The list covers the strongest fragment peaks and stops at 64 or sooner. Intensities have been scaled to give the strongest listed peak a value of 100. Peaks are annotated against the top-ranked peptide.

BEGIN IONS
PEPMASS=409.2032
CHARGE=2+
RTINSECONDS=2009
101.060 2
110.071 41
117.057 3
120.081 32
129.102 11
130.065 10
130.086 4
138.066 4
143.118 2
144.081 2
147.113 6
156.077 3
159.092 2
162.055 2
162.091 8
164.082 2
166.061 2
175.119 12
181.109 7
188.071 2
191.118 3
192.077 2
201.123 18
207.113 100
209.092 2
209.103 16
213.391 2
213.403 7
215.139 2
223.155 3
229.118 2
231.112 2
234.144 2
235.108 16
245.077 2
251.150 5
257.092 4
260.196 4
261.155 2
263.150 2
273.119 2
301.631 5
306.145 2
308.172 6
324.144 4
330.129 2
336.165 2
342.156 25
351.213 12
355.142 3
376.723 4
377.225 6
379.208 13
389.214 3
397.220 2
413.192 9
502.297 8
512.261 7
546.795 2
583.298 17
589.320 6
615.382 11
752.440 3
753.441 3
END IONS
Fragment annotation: 110.071 (imm H), 120.081 (imm F), 159.092 (imm W), 181.109 (internal-AH-28), 207.113 (a2), 209.103 (internal-AH), 235.108 (b2), 306.145 (b3), 308.172 (internal-VAH), 324.144 (y2-18), 342.156 (y2), 379.208 (internal-AVAH), 413.192 (y3), 512.261 (y4), 583.298 (y5)
Interpretation: SFAVAHW - 0.85; else another sequence or form - 0.15
Mods: none | Formula: C40H52N10O9 | Calculated mass: 816.3919 Da | Matched intensity: 59% | Cleavages seen: 4 of 6 | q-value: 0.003 | From protein: Fetuin-B (fetub.L, A0A1L8GA27) | Taxon: Xenopus laevis | Observed mass: 816.392 Da

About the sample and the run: The specimen is from Xenopus laevis. Sample details: material: calvaria bone (frontoparietal); time: stage NF60 (metamorphic tadpole). The peptides come from proteins digested with trypsin. Instrument used: Q Exactive HF-X. Fragmentation used: HCD.